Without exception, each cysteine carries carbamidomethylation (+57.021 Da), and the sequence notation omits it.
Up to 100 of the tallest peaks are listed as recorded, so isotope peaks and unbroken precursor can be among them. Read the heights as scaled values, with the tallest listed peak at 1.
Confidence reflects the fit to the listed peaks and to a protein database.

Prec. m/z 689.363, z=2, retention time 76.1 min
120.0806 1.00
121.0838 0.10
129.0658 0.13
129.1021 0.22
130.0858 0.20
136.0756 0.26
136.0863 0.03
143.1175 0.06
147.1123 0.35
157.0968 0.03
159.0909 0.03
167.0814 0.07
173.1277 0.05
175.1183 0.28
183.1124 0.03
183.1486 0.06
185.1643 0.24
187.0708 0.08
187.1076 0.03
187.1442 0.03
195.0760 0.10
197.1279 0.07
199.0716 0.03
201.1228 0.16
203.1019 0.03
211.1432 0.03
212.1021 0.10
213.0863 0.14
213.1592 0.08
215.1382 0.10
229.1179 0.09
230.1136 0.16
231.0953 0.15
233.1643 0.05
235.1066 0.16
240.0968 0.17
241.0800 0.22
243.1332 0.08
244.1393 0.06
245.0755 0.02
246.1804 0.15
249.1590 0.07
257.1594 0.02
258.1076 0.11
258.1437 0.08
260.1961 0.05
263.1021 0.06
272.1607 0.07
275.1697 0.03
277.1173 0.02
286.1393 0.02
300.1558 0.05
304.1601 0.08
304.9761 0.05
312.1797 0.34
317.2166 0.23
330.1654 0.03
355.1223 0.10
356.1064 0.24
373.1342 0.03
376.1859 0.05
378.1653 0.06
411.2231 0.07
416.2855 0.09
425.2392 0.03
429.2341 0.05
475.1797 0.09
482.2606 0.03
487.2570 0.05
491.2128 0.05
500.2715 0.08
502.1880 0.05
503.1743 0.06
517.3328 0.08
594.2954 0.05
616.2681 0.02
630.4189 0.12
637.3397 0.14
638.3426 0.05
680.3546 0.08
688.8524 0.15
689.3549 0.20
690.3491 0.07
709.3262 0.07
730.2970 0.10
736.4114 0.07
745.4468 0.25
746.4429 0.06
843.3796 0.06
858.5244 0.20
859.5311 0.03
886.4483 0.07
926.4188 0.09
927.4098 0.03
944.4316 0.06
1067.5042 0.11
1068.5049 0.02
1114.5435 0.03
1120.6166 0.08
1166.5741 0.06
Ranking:
1) QEDFLDLTVAVK, very high
Modifications: none | Monoisotopic mass: 1376.7187 Da | Explained intensity: 54% | Cleavages seen: 10 of 11 | Protein match: Ubiquitin carboxyl-terminal hydrolase 40 (Usp40, Q8BWR4) | Protein's organism: Mus musculus | Stretches of unproven order: Q1-E2
Fragment annotation: y1+ (147.1123); y2+ (246.1804); y3+ (317.2166); y4+ (416.2855); y5+ (517.3328); y6+ (630.4189); y7+ (745.4468); y8+ (858.5244); y10+ (1120.6166); b2+ (258.1076); b3+ (373.1342); y1-H2O+ (129.1021); y1-NH3+ (130.0858); b2-H2O+ (240.0968); b2-NH3+ (241.0800); b3-H2O+ (355.1223); b3-NH3+ (356.1064); b4-H2O+ (502.1880); b4-NH3+ (503.1743); b6-H2O+ (730.2970); b7-H2O+ (843.3796); b8-H2O+ (944.4316); b10-H2O+ (1114.5435); a2+ (230.1136); precursor-H2O++ (680.3546); TV-CO internal (173.1277); TV-H2O internal (183.1124); LT-CO internal (187.1442); LT-H2O internal (197.1279); TV internal (201.1228); LT internal (215.1382); LD internal (229.1179); DF-CO internal (235.1066); ED internal (245.0755); DF internal (263.1021); TVA internal (272.1607); DLT internal (330.1654); DFL internal (376.1859); DLTV internal (429.2341); DFLD internal (491.2128); imm(F) (120.0806); imm(F) isotope (121.0838); y8+ isotope (859.5311)
Probably mixed in: IVGELEQMVSEDVPLDHR [z=3] - y1+ (175.1183); b2+ (213.1592); y5+ (637.3397); y6+ (736.4114); y9+ (1067.5042); y10+ (1166.5741)

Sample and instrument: The sample under study is from Mus musculus. Sample conditions: material: male germ cells; fraction: fraction 1. Proteolysis: trypsin. Measured on Q Exactive HF (HCD).